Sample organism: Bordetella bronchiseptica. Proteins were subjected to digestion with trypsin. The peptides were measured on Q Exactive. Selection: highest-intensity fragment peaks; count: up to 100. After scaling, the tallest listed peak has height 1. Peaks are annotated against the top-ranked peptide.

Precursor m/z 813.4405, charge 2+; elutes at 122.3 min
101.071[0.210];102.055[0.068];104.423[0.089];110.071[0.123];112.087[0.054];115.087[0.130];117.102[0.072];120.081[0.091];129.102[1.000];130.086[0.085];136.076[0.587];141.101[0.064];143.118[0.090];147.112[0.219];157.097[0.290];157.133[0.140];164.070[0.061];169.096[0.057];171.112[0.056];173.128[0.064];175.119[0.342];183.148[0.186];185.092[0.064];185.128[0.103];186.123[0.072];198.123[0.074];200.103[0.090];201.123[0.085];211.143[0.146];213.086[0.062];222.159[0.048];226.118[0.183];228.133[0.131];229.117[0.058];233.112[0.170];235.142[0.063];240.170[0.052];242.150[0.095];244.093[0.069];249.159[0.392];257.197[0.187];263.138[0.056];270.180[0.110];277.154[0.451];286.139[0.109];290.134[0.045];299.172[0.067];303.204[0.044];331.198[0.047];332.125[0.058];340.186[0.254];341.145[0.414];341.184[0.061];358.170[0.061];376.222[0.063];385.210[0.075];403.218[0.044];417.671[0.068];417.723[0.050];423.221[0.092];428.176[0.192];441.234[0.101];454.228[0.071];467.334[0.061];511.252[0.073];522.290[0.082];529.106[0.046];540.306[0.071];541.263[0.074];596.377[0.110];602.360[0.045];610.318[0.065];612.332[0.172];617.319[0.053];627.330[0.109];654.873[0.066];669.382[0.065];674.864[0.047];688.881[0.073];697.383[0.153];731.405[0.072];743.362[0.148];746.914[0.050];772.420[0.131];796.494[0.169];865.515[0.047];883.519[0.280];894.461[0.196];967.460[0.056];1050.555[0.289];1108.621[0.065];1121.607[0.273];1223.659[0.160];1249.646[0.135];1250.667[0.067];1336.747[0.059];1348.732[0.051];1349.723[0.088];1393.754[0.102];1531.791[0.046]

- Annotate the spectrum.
  101.071 → imm Q
102.055 → imm E
233.112 → y2
240.170 → b2-NH3
257.197 → b2
290.134 → y3
385.210 → y4-H2O
403.218 → y4
467.334 → b4
596.377 → b5
612.332 → b11²⁺
688.881 → b13-NH3²⁺
697.383 → b13²⁺
743.362 → y7
746.914 → b14²⁺
796.494 → b7
865.515 → b8-H2O
883.519 → b8
1108.621 → b10
1223.659 → b11
1336.747 → b12
1393.754 → b13

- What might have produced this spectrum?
  KKPLETVSPQDLGVD
Match confidence: high

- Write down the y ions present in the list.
  y2, y3, y4 and y7.

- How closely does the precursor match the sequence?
  Compared with the calculated m/z (813.4409), the error amounts to -0.5 ppm.

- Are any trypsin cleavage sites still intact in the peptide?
  It contains 1, located after K1.

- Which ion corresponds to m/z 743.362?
  The annotation at m/z 743.362 is y7, which stands for the last 7 residues (PQDLGVD), charge 1+.